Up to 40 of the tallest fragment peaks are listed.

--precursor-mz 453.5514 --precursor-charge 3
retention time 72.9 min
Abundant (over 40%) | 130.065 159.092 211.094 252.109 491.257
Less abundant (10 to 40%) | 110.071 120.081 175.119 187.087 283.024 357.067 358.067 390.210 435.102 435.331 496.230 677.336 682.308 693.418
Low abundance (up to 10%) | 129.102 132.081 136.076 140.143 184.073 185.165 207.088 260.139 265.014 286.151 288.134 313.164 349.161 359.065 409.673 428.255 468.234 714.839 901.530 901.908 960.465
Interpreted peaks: y1 = 175.119, y3 = 390.210, y4 = 491.257, y5 = 677.336, b2 = 252.109, b3 = 349.161, b4 = 496.230, b5 = 682.308, y2-NH3 = 286.151, a4 = 468.234, internal WT-CO = 260.139, internal WT = 288.134, imm H = 110.071, imm F = 120.081, imm W = 159.092
What it could be:
* HNPFWWTSQR 99%
Modified residues: none; Chemical formula: C64H83N19O15; Precursor mass error: +0.6 ppm; Intensity explained: 51%; Backbone bonds with an ion: 7 of 9; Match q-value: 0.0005; Protein: Pre-mrna-processing-splicing factor (A0A0F7STH4); Protein positions: 1481-1490; Measured neutral mass: 1357.632 Da; Order not shown by the fragments: H1-N2, S8-Q9

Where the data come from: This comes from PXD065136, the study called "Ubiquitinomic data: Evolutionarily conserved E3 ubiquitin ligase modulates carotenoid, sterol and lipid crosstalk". The sample analysed here came from Phaffia rhodozyma. The sample: strain: CBS 6938; material: cells; time: 12 h culture; extract: K-ε-GG ubiquitin remnant peptide enrichment. The digesting enzyme was trypsin. Acquisition details: instrument Q Exactive HF-X, fragmentation HCD.